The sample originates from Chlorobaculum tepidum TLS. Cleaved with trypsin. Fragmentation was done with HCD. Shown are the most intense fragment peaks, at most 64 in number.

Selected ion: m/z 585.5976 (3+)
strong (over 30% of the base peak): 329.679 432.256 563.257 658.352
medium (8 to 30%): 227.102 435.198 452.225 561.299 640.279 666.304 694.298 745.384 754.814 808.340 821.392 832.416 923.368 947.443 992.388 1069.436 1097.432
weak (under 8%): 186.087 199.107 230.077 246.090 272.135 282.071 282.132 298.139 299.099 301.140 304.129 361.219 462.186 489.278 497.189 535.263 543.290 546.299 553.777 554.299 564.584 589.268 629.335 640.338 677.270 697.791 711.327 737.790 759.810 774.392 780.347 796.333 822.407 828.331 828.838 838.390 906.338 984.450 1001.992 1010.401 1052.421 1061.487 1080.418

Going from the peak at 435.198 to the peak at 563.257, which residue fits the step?
The residue mass of glutamine (Q) is 128.059, which matches the gap of 128.059.

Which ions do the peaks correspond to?
658.352 y6, 563.257 b4, 329.679 y6++, 432.256 y4, 923.368 b7, 694.298 b5, 561.299 y5, 745.384 y7, 832.416 y8, 1069.436 a9, 1097.432 b9, 808.340 b6, 666.304 a5, 992.388 b8-H2O, 947.443 y9, 227.102 internal PE, 435.198 b3, 230.077 internal ND, 1010.401 b8, 272.135 b2, 535.263 a4, 361.219 y3, 199.107 internal PE-CO, 462.186 b7++, 697.791 b12++, 543.290 y5-H2O, 906.338 b7-NH3, 246.090 internal MN, 282.132 b4++, 640.338 y6-H2O, 1061.487 y10, 677.270 b5-NH3, 298.139 internal PEA, 780.347 a6, 497.189 b8-NH3++

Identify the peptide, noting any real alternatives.
RDYQMNDSSPEASVR - 99%

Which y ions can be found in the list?
y3, y4, y5, y6, y7, y8, y9 and y10.

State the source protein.
Sel1 repeat family protein (CT0958, Q8KDT6), residues 23 to 37.